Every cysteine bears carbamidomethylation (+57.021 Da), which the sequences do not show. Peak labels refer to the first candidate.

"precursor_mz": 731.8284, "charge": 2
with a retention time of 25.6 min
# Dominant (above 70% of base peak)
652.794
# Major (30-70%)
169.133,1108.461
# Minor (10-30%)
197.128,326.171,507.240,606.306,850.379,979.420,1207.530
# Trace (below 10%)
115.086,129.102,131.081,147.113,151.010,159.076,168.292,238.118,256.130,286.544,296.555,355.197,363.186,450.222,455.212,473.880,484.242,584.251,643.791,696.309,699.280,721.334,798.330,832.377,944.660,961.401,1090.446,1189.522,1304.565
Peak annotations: 652.794 (y12++), 1108.461 (y10), 169.133 (PV-CO internal), 979.420 (y9), 197.128 (PV internal), 1207.530 (y11), 850.379 (y8), 606.306 (y6), 507.240 (y5), 326.171 (PVE internal), 1090.446 (y10-H2O), 721.334 (y7), 455.212 (PVEE internal), 696.309 (y13++), 643.791 (y12-H2O++), 238.118 (b3-H2O), 699.280 (PVEEED internal), 484.242 (b5), 363.186 (y3), 450.222 (y4), 1189.522 (y11-H2O), 961.401 (y9-H2O), 129.102 (y1-H2O), 256.130 (b3), 147.113 (y1), 355.197 (b4), 584.251 (PVEEE internal), 159.076 (b2), 131.081 (a2)
Candidate sequences:
1. ASPVEEEDVGSSEK (99%)
Modified residues: none
Chemical formula: C59H95N15O28
Calculated monoisotopic mass: 1461.6471 Da
Precursor mass error: -3.3 ppm
Intensity explained: 95%
Protein match: Tripartite motif-containing protein 16 (TRIM16, O95361)
Species: Homo sapiens
Neutral mass: 1461.642 Da

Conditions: The sample was taken from Homo sapiens. Tandem mass spectra were obtained by HCD.